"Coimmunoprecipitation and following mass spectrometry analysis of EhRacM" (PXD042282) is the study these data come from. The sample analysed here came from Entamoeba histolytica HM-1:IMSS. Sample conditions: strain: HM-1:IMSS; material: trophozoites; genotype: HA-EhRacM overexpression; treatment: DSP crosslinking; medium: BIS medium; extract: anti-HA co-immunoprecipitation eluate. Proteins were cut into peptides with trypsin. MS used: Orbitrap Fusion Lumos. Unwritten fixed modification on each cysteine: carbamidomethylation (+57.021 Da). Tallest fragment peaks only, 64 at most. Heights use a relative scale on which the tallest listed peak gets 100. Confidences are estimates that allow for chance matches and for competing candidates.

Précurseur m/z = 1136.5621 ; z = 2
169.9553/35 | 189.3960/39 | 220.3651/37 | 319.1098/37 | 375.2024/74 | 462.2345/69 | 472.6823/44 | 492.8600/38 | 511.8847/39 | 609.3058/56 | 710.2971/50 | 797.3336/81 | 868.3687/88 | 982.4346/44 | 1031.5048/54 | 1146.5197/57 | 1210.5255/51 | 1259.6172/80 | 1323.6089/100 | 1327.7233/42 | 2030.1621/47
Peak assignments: 710.2971 is y6, 797.3336 is y7, 868.3687 is y8, 1210.5255 is y11, 1323.6089 is y12, 462.2345 is b4, 609.3058 is b5, 1031.5048 is y10-CH4SO, 1146.5197 is y11-CH4SO, 1259.6172 is y12-CH4SO, 375.2024 is int. NFI
Best hit: FTVNFIQVLDNIASGTEEM[+15.9949]K
Reliability: highly likely, 90%
Elemental formula: C100H158N24O34S; Calculated mass: 2271.1093 Da; Precursor mass error: +0.2 ppm; Share of listed intensity explained: 65%; Backbone bonds with an ion: 7 of 19; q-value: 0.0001; From protein: Replication factor A protein 1, putative (EHI_062980, C4M8G6); Residues: 549-568; Protein's organism: Entamoeba histolytica; Residues the ladder does not order: F1-N4, I6-V8, D10-I12, G15-K20